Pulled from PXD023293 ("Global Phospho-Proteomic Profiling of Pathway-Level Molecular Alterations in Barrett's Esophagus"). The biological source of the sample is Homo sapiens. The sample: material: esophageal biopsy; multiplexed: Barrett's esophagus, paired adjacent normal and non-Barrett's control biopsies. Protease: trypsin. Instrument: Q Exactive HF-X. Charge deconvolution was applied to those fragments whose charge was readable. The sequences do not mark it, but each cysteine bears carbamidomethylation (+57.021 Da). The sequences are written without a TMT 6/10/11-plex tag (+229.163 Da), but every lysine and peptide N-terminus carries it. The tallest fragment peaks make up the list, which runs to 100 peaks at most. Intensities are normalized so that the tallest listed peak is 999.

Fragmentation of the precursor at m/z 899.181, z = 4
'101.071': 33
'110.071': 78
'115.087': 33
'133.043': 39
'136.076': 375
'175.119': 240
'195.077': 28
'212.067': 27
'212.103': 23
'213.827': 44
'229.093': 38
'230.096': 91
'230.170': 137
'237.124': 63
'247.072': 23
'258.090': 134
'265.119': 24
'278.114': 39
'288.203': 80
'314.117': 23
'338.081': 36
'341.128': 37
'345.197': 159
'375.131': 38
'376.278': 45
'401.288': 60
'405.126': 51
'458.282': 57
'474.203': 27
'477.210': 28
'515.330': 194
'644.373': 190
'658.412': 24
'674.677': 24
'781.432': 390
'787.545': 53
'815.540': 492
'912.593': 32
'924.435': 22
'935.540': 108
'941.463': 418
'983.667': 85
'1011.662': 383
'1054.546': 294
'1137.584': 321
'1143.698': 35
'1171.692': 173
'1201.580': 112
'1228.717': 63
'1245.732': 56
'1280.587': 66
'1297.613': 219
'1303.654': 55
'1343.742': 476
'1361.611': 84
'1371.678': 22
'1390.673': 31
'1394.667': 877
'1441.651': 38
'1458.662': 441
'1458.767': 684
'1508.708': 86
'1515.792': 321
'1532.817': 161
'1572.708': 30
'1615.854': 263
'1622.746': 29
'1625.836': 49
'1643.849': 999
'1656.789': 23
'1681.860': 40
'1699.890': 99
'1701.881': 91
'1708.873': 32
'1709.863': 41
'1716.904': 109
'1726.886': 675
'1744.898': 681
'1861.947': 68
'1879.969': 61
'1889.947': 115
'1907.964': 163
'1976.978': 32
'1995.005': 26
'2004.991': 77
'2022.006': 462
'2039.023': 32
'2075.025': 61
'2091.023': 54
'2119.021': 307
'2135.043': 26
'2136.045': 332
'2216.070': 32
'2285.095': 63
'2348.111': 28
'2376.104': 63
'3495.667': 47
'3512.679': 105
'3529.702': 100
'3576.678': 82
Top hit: DLKPVCGDDGQTYNNPCM[Oxidation]LCHENLIR
Est. probability: 99%
Modifications: oxidation on M18 | Elemental formula: C144[13C]8H243N41[15N]2O49S4 | Share of listed intensity explained: 86% | Bond coverage: 25 of 25 | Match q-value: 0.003 | Taxon: Homo sapiens | Measured neutral mass: 3592.695 Da
Explained peaks: imm(Q) = 101.07, imm(H) = 110.07, imm(C(cam)) = 133.04, imm(Y) = 136.08, y1 = 175.12, int. NP = 212.10, int. NN = 229.09, int. PC-CO = 230.10, intact tag = 230.17, int. TY-CO = 237.12, int. PC = 258.09, int. TY = 265.12, int. YN = 278.11, y2 = 288.20, b1 = 345.20, y3 = 401.29, int. PCM[Oxidation] = 405.13, b2 = 458.28, y4 = 515.33, y5 = 644.37, y6 = 781.43, a3 = 787.55, b3 = 815.54, b4 = 912.59, y7-NH3 = 924.44, y7 = 941.46, a5 = 983.67, b5 = 1011.66, y8 = 1054.55, y9-CH4SO = 1137.58, a6 = 1143.70, b6 = 1171.69, y9 = 1201.58, b7 = 1228.72, y10-CH4SO = 1297.61, b8 = 1343.74, y10 = 1361.61, y11-CH4SO = 1394.67, y11-NH3 = 1441.65, y11 = 1458.66, b9 = 1458.77, y12-CH4SO = 1508.71, b10 = 1515.79, y12 = 1572.71, a11 = 1615.85, y13-CH4SO = 1622.75, b11-H2O = 1625.84, b11 = 1643.85, a12 = 1716.90, b12-H2O = 1726.89, b12 = 1744.90, a13 = 1879.97, b13-H2O = 1889.95, b13 = 1907.96, b14-NH3 = 2004.99, b14 = 2022.01, b15-NH3 = 2119.02, b15 = 2136.05, b16-NH3 = 2216.07, b17-NH3 = 2376.10